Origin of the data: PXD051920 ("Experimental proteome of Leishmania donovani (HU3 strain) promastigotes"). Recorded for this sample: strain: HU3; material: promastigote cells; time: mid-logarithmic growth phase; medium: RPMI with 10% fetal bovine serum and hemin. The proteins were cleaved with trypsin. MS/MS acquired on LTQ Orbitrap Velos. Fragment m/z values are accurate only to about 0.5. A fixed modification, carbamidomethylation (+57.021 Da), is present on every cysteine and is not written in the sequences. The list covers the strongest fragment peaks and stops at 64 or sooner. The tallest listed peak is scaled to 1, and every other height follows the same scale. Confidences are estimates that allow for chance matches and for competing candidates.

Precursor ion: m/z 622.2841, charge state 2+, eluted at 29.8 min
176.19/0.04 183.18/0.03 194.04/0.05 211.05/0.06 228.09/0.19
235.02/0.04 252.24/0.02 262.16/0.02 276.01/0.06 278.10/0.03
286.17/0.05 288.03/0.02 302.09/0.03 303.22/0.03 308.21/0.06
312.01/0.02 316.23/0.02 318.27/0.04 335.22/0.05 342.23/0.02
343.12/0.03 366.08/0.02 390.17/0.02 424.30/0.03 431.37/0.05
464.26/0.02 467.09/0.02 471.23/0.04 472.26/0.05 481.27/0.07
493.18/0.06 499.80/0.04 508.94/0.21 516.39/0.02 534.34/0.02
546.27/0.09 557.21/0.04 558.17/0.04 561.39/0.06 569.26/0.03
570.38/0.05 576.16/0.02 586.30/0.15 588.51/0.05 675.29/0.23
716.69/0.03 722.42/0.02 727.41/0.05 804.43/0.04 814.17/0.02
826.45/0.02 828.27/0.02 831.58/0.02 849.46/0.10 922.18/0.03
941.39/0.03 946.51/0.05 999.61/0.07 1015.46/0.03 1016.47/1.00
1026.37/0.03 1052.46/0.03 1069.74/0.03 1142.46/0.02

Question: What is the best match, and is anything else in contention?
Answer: LNPDEEDQQR (99%)

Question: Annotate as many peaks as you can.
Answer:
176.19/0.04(n/a) 183.18/0.03(n/a) 194.04/0.05(n/a) 211.05/0.06(b2-NH3) 228.09/0.19(b2)
235.02/0.04(n/a) 252.24/0.02(n/a) 262.16/0.02(n/a) 276.01/0.06(n/a) 278.10/0.03(n/a)
286.17/0.05(y2-NH3) 288.03/0.02(n/a) 302.09/0.03(n/a) 303.22/0.03(y2) 308.21/0.06(b3-NH3)
312.01/0.02(n/a) 316.23/0.02(n/a) 318.27/0.04(n/a) 335.22/0.05(n/a) 342.23/0.02(n/a)
343.12/0.03(n/a) 366.08/0.02(n/a) 390.17/0.02(n/a) 424.30/0.03(n/a) 431.37/0.05(y3)
464.26/0.02(n/a) 467.09/0.02(n/a) 471.23/0.04(n/a) 472.26/0.05(n/a) 481.27/0.07(n/a)
493.18/0.06(n/a) 499.80/0.04(n/a) 508.94/0.21(y8^2) 516.39/0.02(n/a) 534.34/0.02(n/a)
546.27/0.09(y4) 557.21/0.04(n/a) 558.17/0.04(n/a) 561.39/0.06(n/a) 569.26/0.03(b5)
570.38/0.05(n/a) 576.16/0.02(n/a) 586.30/0.15(n/a) 588.51/0.05(n/a) 675.29/0.23(y5)
716.69/0.03(n/a) 722.42/0.02(n/a) 727.41/0.05(n/a) 804.43/0.04(y6) 814.17/0.02(n/a)
826.45/0.02(n/a) 828.27/0.02(n/a) 831.58/0.02(n/a) 849.46/0.10(n/a) 922.18/0.03(n/a)
941.39/0.03(b8) 946.51/0.05(n/a) 999.61/0.07(n/a) 1015.46/0.03(n/a) 1016.47/1.00(y8)
1026.37/0.03(n/a) 1052.46/0.03(b9-NH3) 1069.74/0.03(n/a) 1142.46/0.02(n/a)

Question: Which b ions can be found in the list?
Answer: b2, b5 and b8.

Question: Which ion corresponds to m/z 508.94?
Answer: Ion: y8^2. m/z: 508.94. Corresponds to the last 8 residues (PDEEDQQR), charge 2+.

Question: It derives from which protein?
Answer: T-complex protein 1 subunit alpha (CGC20_35015, A0A3Q8IJL9), residues 537 to 546.